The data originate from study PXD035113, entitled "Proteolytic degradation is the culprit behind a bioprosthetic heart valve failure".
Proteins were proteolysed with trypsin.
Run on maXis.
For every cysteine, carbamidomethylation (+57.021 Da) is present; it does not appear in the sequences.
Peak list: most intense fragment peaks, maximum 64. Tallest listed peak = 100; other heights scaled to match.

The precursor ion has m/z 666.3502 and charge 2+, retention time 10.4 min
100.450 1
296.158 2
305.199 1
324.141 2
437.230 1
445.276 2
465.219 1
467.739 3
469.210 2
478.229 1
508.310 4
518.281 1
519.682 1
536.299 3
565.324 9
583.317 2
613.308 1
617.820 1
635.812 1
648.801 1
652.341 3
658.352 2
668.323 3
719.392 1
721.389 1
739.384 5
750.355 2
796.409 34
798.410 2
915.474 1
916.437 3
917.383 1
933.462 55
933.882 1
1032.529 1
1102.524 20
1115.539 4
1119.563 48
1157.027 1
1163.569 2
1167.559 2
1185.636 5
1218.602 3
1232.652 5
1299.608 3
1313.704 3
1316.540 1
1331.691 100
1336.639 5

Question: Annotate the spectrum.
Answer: int IWH = 437.230, b4-H2O = 518.281, b4 = 536.299, y5 = 565.324, y6 = 652.341, y7 = 739.384, y8 = 796.409, y9-NH3 = 916.437, y9 = 933.462, y10-NH3 = 1102.524, y10 = 1119.563, y11 = 1232.652

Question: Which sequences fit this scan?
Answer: {"VIWHGSSPHGVR": 0.99}

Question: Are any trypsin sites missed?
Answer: None present.

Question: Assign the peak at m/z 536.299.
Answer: The peak at m/z 536.299 comes from b4, that is, the first 4 residues (VIWH), charge 1+.